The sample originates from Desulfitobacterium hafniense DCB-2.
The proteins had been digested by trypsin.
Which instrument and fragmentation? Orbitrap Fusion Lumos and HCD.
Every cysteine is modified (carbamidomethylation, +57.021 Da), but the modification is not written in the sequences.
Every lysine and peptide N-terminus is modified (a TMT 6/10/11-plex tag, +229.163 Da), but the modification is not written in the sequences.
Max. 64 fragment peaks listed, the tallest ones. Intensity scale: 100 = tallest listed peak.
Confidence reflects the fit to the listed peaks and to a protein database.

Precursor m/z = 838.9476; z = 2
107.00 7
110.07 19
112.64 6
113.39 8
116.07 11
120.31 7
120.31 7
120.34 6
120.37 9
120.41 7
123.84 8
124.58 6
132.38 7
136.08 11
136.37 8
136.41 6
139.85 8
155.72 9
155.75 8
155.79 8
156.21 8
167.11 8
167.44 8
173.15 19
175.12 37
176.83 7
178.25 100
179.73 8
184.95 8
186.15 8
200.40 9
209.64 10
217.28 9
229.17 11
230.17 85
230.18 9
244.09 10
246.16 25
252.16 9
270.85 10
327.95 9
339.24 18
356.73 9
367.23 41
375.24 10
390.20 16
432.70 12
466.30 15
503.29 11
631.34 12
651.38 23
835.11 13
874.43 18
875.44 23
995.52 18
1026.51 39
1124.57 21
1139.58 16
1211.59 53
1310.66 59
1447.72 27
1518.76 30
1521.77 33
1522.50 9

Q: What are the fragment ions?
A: 230.17 -> intact tag; 1310.66 -> y12+; 1211.59 -> y11+; 367.23 -> b1+; 1026.51 -> b8+; 175.12 -> y1+; 651.38 -> y5+; 1124.57 -> y10+; 110.07 -> imm(H); 339.24 -> a1+; 995.52 -> y9+; 466.30 -> b2+; 136.08 -> imm(Y); 375.24 -> y3+

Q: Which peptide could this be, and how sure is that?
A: HVSESGAELYSIR
Confidence in the match: firm